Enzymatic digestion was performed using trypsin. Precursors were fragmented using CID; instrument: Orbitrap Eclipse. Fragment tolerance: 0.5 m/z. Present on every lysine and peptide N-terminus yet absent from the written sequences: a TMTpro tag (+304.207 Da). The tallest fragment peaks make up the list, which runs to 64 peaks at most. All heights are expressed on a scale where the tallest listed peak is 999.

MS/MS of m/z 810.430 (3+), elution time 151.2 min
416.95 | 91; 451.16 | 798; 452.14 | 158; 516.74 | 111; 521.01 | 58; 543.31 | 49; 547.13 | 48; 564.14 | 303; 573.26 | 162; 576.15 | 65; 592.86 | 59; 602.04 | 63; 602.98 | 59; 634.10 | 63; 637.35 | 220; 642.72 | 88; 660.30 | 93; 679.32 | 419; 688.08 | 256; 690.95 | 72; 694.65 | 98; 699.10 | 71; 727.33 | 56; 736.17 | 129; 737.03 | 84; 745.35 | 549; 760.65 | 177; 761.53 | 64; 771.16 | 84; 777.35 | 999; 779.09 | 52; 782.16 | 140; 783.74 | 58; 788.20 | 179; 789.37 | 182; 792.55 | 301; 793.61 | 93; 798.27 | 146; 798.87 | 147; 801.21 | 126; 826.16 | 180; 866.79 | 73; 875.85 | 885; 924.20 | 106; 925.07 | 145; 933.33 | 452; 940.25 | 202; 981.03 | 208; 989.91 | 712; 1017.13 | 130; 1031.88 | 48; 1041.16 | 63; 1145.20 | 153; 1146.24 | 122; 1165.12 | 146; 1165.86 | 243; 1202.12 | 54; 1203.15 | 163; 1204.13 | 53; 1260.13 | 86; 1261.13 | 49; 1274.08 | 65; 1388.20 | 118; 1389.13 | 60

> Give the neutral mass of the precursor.
2428.268 Da, calculated as (m/z − 1.00728) × 3.

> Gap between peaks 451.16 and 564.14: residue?
A residue mass of 113.08, that of leucine or isoleucine (L/I), matches the observed gap of 112.98.

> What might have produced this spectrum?
NQLQDELDQTNFDLK, probability 99%

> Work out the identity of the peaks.
mz,ion
451.16,y1
452.14,y1 isotope
516.74,b6 2+
521.01,y6 2+
564.14,y2
573.26,b7 2+
576.15,y7-H2O 2+
642.72,y8 2+
660.30,b3
679.32,y3
694.65,b9 2+
699.10,y9 2+
736.17,b10-H2O 2+
745.35,b10 2+
771.16,b4-NH3
788.20,b4
826.16,y4
866.79,b12-H2O 2+
875.85,b12 2+
924.20,b13-H2O 2+
933.33,b13 2+
940.25,y5
981.03,b14-H2O 2+
989.91,b14 2+
1145.20,b7
1146.24,b7 isotope

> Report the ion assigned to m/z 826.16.
The identity of the m/z 826.16 peak is y4: the last 4 residues (FDLK), charge 1+.

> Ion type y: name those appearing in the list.
y1, y2, y3, y4, y5, y6, y8 and y9.

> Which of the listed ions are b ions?
b3, b4, b6, b7, b9, b10, b12, b13 and b14.